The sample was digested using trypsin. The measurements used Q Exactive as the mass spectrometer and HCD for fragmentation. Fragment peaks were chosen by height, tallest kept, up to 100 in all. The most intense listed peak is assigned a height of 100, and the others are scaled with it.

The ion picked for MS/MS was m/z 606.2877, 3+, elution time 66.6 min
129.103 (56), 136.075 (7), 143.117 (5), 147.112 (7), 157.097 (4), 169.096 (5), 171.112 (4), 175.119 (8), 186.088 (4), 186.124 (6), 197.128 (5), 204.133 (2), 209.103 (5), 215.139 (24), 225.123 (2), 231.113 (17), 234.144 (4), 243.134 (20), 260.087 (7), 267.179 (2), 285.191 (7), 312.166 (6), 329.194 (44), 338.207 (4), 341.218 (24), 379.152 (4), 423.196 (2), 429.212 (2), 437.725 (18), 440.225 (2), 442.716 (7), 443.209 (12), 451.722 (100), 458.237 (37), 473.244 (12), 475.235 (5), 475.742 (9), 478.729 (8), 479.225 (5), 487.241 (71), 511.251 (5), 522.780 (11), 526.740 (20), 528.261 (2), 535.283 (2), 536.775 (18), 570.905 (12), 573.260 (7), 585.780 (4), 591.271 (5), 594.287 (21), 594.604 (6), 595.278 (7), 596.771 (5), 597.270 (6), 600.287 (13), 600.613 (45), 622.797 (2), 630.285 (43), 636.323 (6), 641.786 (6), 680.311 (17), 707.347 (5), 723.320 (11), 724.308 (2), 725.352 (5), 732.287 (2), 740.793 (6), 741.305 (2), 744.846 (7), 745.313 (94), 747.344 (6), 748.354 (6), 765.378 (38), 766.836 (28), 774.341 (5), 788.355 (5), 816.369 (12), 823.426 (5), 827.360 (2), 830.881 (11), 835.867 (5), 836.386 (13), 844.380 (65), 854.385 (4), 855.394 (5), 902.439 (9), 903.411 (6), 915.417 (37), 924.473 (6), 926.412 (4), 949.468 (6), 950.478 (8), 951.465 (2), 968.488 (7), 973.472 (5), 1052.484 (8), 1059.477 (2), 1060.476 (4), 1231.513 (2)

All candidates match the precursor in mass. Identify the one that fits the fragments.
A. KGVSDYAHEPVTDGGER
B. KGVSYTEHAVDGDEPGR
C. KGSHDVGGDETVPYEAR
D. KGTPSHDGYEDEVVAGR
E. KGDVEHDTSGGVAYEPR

B, KGVSYTEHAVDGDEPGR. b and y ion matches: 6 for A, 27 for B, 4 for C, 4 for D and 3 for E.

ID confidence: 99%
Fragment assignments: {"129.103": "internal GV-CO", "136.075": "Imm-Y", "143.117": "internal AV-CO", "157.097": "internal GV", "169.096": "b2-NH3", "171.112": "internal AV", "175.119": "y1", "186.124": "b2", "209.103": "internal HA", "267.179": "b3-H2O", "285.191": "b3", "312.166": "y3-NH3", "329.194": "y3", "423.196": "internal HAVD", "440.225": "y4-H2O", "442.716": "b8-H2O 2+", "443.209": "b8-NH3 2+", "451.722": "b8 2+", "458.237": "y4", "478.729": "b9-NH3 2+", "487.241": "b9 2+", "526.740": "y10 2+", "528.261": "b10-NH3 2+", "535.283": "b5", "536.775": "b10 2+", "573.260": "y5", "585.780": "b11-NH3 2+", "591.271": "y11 2+", "594.287": "b11 2+", "600.287": "precursor-H2O 3+", "600.613": "precursor-NH3 3+", "622.797": "b12 2+", "630.285": "y6", "641.786": "y12 2+", "680.311": "b13 2+", "723.320": "y13 2+", "745.313": "y7", "748.354": "b7-NH3", "765.378": "b7", "766.836": "y14 2+", "816.369": "y15 2+", "827.360": "y8-NH3", "835.867": "y16-H2O 2+", "844.380": "y8", "902.439": "b8", "915.417": "y9", "973.472": "b9", "1052.484": "y10"}